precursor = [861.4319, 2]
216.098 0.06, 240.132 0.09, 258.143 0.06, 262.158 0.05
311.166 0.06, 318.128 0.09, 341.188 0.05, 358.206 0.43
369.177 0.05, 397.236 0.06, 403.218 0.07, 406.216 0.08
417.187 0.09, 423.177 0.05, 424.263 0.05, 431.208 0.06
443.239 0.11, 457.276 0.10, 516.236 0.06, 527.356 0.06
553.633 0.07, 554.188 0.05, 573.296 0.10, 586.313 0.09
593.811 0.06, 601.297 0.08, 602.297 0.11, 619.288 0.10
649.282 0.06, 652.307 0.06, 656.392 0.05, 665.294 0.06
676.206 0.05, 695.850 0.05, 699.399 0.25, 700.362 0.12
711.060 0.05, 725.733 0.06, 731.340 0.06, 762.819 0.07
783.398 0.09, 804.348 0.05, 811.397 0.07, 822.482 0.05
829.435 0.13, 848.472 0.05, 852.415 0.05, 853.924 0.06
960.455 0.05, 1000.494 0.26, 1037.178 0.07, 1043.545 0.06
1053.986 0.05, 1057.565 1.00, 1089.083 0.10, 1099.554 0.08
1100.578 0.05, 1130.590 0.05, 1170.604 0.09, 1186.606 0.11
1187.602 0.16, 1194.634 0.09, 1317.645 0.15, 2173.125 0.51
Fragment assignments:
- b3-H2O+, 240.13
- b3+, 258.14
- y3+, 358.21
- y4+, 457.28
- y5+, 586.31
- y10++, 593.81
- int PNFLE, 601.30
- b6+, 665.29
- y6+, 699.40
- int PNFLEV, 700.36
- y7-NH3+, 829.44
- precursor-H2O++, 852.42
- y9+, 1057.57
- y10+, 1186.61
- y10+ 13C, 1187.60
- y11+, 1317.65
Ranked matches:
#1 GSLFMEPNFLEVPNK | 99%
PTMs: none
Formula: C79H120N18O23S
Precursor mass error: -0.1 ppm
Explained intensity: 43%
Cleavages seen: 8 of 14
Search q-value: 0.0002
Measured neutral mass: 1720.849 Da
Order taken from the database: G1-L3, P7-F9, P13-K15

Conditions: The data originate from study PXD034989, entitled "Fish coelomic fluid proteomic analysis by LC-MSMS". Enzyme used for proteolysis: trypsin. The mass spectrometer was timsTOF Pro.